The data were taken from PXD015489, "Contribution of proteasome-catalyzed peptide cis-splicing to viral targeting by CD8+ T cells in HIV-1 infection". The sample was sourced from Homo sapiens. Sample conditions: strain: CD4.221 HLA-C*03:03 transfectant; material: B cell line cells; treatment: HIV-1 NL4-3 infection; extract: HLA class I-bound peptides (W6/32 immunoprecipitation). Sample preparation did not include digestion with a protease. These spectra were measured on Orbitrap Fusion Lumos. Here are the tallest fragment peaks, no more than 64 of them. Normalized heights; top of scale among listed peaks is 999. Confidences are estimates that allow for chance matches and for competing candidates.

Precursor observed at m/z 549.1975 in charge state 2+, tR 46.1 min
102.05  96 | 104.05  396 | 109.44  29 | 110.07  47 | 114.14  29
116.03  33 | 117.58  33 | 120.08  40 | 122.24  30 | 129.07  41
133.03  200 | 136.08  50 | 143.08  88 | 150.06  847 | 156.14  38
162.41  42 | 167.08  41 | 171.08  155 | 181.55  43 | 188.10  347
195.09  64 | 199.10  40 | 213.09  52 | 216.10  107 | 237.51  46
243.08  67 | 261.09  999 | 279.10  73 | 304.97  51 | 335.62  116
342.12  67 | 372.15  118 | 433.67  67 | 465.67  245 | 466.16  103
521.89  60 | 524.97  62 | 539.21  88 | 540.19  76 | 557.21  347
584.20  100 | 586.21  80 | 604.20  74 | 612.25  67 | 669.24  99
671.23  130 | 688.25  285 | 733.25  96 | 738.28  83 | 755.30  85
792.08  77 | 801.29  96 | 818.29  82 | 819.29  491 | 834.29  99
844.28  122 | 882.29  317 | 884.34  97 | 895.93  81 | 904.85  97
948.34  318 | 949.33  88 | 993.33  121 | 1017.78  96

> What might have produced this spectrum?
  NTM(ox)GHMMEM (95%)

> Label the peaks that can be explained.
y2-H2O (261.09); y1 (150.06); b7 (819.29); Imm-M (104.05); b5 (557.21); a2 (188.10); b8 (948.34); y7 (882.29); b6 (688.25); b8-H2O²⁺ (465.67); b6-NH3 (671.23); b6-H2O²⁺ (335.62); b2 (216.10); b8-NH3²⁺ (466.16); b8-CH4SO (884.34); b7-H2O (801.29); Imm-E (102.05); b5-H2O (539.21); b7-CH4SO (755.30); parent-H2O²⁺ (540.19); y2 (279.10); int(M(ox)GH) (342.12); int(GH) (195.09); Imm-H (110.07)

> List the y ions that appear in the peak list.
y1, y2 and y7.

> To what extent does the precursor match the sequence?
Error in ppm: -0.5 (calculated m/z 549.1978).

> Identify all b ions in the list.
b2, b5, b6, b7 and b8.

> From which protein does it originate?
Cyclic AMP-responsive element-binding protein 5 (CREB5, Q02930), residues 253 to 261.